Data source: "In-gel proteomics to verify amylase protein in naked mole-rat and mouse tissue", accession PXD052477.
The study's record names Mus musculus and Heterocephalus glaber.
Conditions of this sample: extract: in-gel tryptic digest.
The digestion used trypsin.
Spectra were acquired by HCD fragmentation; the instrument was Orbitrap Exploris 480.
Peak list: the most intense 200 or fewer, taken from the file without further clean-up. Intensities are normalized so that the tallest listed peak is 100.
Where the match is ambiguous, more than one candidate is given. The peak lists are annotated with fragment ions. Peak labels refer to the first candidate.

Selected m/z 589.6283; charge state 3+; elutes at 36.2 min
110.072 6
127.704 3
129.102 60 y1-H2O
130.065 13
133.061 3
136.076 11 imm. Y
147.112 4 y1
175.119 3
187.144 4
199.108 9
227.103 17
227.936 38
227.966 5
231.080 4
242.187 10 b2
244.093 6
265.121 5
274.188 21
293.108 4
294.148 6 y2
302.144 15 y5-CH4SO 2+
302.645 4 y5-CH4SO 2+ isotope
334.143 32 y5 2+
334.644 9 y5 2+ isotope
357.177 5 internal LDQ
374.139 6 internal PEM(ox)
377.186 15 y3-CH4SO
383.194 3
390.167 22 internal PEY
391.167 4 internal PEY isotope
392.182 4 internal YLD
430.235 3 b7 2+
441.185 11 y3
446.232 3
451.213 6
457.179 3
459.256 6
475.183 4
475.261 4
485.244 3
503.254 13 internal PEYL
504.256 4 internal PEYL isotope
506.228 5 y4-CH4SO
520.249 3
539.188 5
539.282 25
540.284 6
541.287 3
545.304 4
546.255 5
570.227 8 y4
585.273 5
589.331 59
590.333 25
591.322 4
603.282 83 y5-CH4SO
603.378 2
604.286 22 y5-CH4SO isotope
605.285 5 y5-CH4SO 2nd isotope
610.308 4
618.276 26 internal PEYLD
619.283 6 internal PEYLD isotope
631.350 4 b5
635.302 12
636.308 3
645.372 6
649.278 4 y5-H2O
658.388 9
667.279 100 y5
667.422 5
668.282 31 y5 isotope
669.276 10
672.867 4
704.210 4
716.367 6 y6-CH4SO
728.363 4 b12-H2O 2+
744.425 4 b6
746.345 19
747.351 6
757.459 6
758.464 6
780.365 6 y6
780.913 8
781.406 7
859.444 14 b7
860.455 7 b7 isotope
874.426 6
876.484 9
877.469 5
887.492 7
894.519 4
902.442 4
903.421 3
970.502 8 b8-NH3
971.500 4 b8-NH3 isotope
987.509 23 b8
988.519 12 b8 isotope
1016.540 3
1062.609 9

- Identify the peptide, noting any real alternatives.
    LKPEYLDQLPEM(ox)M(ox)K, 0.99

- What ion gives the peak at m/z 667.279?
  m/z 667.279 is assigned as y5, that is, the last 5 residues (PEMMK), charge 1+.